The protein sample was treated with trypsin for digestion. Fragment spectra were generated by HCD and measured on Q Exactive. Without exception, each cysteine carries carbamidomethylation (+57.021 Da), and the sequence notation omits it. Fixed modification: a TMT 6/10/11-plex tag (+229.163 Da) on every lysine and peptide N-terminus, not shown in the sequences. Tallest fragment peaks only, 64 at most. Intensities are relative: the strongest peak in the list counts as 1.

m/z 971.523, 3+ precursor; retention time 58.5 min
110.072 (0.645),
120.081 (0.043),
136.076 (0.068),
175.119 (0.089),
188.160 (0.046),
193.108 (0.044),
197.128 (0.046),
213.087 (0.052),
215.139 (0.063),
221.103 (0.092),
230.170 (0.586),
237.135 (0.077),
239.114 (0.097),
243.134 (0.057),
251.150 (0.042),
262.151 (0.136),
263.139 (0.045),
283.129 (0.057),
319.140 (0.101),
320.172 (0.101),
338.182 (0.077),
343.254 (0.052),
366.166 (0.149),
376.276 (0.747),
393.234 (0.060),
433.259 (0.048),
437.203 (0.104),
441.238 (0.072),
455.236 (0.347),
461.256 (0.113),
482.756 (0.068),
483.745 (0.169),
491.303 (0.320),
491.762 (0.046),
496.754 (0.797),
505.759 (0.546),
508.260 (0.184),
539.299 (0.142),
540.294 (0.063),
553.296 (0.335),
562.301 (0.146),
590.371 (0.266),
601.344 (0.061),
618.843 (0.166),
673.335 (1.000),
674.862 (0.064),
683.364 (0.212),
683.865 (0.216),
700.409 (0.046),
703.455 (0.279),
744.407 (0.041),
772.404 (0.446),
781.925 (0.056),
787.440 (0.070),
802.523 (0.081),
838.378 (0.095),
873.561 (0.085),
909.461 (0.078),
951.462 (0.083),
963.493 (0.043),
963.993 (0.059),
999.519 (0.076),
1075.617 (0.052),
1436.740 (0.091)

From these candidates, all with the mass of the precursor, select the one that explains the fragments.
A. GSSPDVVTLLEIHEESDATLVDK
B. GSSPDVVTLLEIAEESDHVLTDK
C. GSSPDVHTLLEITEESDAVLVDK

Option C. Matched b and y ions stand at 8 for A, 5 for B and 16 for C.

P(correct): 0.99
Peak labels: 110.072 -> imm. H, 197.128 -> internal TL-H2O, 213.087 -> internal PD, 215.139 -> internal TL, 221.103 -> internal HT-H2O, 230.170 -> whole tag, 237.135 -> internal VH, 239.114 -> internal HT, 243.134 -> internal LE, 320.172 -> internal VHT-H2O, 338.182 -> internal VHT, 376.276 -> y1+, 433.259 -> a3+, 455.236 -> b7++, 461.256 -> b3+, 491.303 -> y2+, 496.754 -> b8-H2O++, 505.759 -> b8++, 540.294 -> b4-H2O+, 553.296 -> b9-H2O++, 562.301 -> b9++, 590.371 -> y3+, 618.843 -> b10++, 673.335 -> b5+, 683.364 -> b11++, 683.865 -> b11++ 13C, 703.455 -> y4+, 744.407 -> a6+, 772.404 -> b6+, 802.523 -> y5+, 873.561 -> y6+, 909.461 -> b7+, 1075.617 -> y8+